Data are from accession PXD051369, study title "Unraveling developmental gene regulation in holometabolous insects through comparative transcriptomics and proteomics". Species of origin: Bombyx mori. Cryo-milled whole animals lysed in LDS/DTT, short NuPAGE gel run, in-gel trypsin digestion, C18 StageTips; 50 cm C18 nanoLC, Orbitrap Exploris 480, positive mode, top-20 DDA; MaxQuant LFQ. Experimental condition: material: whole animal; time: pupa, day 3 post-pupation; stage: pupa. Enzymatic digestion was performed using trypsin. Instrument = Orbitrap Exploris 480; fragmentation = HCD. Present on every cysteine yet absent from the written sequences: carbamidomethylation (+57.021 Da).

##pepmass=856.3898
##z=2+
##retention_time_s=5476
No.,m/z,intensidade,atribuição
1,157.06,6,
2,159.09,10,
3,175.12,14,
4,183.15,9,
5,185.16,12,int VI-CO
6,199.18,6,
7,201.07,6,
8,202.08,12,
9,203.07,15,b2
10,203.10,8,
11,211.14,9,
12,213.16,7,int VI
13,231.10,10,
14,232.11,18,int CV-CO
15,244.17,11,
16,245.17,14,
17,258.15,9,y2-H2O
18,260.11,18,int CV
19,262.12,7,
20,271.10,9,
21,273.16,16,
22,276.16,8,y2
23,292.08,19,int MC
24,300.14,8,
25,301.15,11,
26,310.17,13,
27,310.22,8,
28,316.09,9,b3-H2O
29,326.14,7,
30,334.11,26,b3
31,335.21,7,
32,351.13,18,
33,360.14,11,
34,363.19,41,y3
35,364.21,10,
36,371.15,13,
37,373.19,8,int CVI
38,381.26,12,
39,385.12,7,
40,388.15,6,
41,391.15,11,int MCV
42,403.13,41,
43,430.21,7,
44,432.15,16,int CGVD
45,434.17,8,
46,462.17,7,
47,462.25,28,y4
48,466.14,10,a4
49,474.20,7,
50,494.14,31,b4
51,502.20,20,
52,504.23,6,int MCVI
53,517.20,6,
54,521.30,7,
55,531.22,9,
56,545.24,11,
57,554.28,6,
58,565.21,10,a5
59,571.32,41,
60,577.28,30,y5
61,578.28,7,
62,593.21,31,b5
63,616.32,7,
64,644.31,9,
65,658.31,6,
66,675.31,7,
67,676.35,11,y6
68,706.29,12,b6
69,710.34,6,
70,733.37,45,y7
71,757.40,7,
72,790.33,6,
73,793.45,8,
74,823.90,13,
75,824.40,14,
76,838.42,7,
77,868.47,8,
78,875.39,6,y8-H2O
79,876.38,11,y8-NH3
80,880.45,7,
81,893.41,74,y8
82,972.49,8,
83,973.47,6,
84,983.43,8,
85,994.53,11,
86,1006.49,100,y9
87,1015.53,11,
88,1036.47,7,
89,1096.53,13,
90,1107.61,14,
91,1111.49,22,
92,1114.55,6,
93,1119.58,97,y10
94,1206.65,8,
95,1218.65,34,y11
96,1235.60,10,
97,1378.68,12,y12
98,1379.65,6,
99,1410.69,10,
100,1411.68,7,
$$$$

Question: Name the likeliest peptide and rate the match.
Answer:
1. SDMCVILCGVDVSEK, 99%

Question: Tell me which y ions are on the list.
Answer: y2, y3, y4, y5, y6, y7, y8, y9, y10, y11 and y12.